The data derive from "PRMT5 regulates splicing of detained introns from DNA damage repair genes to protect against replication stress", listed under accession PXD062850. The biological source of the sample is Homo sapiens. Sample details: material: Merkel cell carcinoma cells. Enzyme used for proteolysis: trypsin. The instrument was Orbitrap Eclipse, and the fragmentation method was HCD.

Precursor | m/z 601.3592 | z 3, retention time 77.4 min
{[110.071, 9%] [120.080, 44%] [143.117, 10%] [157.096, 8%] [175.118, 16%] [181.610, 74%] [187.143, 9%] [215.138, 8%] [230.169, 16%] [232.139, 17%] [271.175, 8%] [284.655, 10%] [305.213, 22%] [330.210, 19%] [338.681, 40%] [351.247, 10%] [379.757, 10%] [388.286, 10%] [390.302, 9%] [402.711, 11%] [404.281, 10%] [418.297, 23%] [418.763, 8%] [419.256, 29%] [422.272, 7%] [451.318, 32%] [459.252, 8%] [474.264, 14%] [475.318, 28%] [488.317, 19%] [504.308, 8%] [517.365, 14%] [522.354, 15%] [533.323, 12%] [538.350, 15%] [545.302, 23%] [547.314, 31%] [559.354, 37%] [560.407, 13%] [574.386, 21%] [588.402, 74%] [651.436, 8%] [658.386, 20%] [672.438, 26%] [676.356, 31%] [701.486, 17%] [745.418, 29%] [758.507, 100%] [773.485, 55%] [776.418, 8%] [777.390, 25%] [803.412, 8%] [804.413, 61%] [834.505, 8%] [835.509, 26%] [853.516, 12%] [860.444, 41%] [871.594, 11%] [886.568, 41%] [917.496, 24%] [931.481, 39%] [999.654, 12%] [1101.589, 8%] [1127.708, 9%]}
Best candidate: [TMTpro]-LGLLGLAN[Deamidated]SLAIEGR (confidence 99%)
Mods: a TMTpro tag on the N-terminus and deamidation on N8
Elemental formula: C74[13C]7H141N19[15N]2O24
Calculated mass: 1801.0634 Da
Mass error: -4.2 ppm
Cleavages seen: 13 of 14
Protein's organism: Homo sapiens
Ion assignments:
| m/z | ion |
|---|---|
| 758.507 | b(5) |
| 588.402 | b(3) |
| 860.444 | y(8) |
| 931.481 | y(9) |
| 745.418 | y(7) |
| 475.318 | b(2) |
| 545.302 | y(5) |
| 418.297 | b(1) |
| 305.213 | whole tag |
| 658.386 | y(6) |
| 701.486 | b(4) |
| 232.139 | y(2) |
| 175.118 | y(1) |
| 474.264 | y(4) |
| 560.407 | a(3) |
| 871.594 | b(6) |
| 390.302 | a(1) |
| 1101.589 | y(11) |